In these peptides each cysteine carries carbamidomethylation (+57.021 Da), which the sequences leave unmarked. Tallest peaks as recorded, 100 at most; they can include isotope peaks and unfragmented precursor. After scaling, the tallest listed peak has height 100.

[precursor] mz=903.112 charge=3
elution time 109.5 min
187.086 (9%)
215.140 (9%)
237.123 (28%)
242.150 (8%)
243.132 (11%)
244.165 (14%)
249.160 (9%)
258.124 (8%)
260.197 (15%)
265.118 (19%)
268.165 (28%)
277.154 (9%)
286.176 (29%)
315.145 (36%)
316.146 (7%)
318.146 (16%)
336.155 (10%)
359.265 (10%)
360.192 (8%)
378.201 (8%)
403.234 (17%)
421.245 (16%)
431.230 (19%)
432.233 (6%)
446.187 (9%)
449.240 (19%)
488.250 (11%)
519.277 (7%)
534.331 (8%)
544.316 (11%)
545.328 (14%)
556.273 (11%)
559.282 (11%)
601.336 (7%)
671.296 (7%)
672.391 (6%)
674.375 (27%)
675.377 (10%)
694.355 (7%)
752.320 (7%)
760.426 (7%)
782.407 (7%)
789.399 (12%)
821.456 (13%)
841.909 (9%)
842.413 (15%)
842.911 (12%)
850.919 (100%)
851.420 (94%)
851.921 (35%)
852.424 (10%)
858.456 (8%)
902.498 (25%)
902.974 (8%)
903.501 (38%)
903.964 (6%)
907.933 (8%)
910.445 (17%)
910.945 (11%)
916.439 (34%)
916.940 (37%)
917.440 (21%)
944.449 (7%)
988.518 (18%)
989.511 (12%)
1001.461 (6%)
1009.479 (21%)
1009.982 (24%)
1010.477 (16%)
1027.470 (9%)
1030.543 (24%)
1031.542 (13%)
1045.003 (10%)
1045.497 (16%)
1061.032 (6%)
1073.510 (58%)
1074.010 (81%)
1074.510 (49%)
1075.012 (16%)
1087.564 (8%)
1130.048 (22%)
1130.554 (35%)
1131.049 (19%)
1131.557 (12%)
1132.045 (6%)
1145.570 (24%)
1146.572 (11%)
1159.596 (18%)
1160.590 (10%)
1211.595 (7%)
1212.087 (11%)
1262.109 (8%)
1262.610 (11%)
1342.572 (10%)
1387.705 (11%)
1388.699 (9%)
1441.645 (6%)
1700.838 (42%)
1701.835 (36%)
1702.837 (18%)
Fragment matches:
260.197 → y2 +IK
359.265 → y3 +V
545.328 → y5 +GE
674.375 → y6 +E
789.399 → y7 +D
1030.543 → y10 +GAL
1145.570 → y11 +D
1387.705 → y13 +NK
694.355 → y13++
1700.838 → y16 +PTD
850.919 → y16++
916.439 → y17++ +M
1009.479 → y18++ +W
1045.003 → y19++ +A
1073.510 → y20++ +G
1130.048 → y21++ +L
1211.595 → y22++ +Y
1262.109 → y23++ +T
286.176 → b3 +LAT
449.240 → b4 +Y
841.909 → y16-H2O++
842.413 → y16-NH3++
907.933 → y17-NH3++
268.165 → b3-H2O
431.230 → b4-H2O
544.316 → b5-H2O
601.336 → b6-H2O
858.456 → b8-H2O
421.245 → a4
237.123 → int TY-CO
242.150 → int LGA
249.160 → int YL-CO
258.124 → int AW
265.118 → int TY
277.154 → int YL
315.145 → int GAW
318.146 → int ATY-H2O
336.155 → int ATY
360.192 → int TYL-H2O
378.201 → int TYL
446.187 → int GAWM
556.273 → int PTDNK
671.296 → int PTDNKD
316.146 → int GAW 13C
432.233 → b4-H2O 13C
675.377 → y6 13C
842.911 → y16-NH3++ 13C
851.420 → y16++ 13C
851.921 → y16++ 13C2
852.424 → y16++ 13C3
916.940 → y17++ 13C
917.440 → y17++ 13C2
1009.982 → y18++ 13C
1010.477 → y18++ 13C2
1031.542 → y10 13C
1045.497 → y19++ 13C
1074.010 → y20++ 13C
1074.510 → y20++ 13C2
1075.012 → y20++ 13C3
1130.554 → y21++ 13C
1131.049 → y21++ 13C2
1131.557 → y21++ 13C3
1146.572 → y11 13C
1212.087 → y22++ 13C
1262.610 → y23++ 13C
1388.699 → y13 13C
1701.835 → y16 13C
1702.837 → y16 13C2
Candidates:
- LATYLGAWMPTDNKDGALDEGEVIK 99%
Mods: none | Chemical formula: C120H187N29O40S | Theoretical neutral mass: 2706.3211 Da | Intensity explained: 80% | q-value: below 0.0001 | Protein's organism: Nematostella vectensis | Measured neutral mass: 2706.314 Da

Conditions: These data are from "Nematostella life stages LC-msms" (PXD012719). In terms of species, the sample is from Nematostella vectensis. Digest: trypsin. Mass spectrometer: Q Exactive. Fragmentation method: HCD.